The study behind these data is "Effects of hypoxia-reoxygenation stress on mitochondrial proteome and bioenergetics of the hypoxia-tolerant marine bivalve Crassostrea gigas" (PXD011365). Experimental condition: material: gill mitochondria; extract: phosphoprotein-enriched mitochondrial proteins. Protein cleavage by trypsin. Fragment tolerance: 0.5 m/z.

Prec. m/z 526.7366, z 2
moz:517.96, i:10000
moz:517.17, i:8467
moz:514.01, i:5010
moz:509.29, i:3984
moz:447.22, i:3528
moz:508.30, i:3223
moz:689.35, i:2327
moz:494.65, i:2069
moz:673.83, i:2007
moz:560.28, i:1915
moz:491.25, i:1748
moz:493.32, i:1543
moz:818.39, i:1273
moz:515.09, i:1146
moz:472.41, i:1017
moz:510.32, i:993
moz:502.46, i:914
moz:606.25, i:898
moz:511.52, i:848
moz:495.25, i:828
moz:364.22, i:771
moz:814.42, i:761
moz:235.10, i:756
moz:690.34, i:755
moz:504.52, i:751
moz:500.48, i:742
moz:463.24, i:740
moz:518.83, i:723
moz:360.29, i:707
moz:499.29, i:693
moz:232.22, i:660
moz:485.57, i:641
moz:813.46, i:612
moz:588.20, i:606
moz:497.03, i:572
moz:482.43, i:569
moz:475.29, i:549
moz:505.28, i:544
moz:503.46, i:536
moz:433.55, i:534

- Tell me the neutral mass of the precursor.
  By the relation M = (m/z − 1.00728) × 2, M is 1051.459 Da.

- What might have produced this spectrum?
  M[Oxidation]SEELSQGR
Est. probability: 99%

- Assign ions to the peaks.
  y2+ at 232.22, b2+ at 235.10, y3+ at 360.29, b3+ at 364.22, y4+ at 447.22, b4-H2O+ at 475.29, precursor-H2O++ at 517.96, y5+ at 560.28, b5-H2O+ at 588.20, b5+ at 606.25, y6+ at 689.35, y6+ iso1 at 690.34, y7+ at 818.39

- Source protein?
  Actin-related protein 3 (CGI_10019489, K1QLZ1), residues 354 to 362; it is shared, with other genes numbering 1.

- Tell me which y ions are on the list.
  y2, y3, y4, y5, y6 and y7.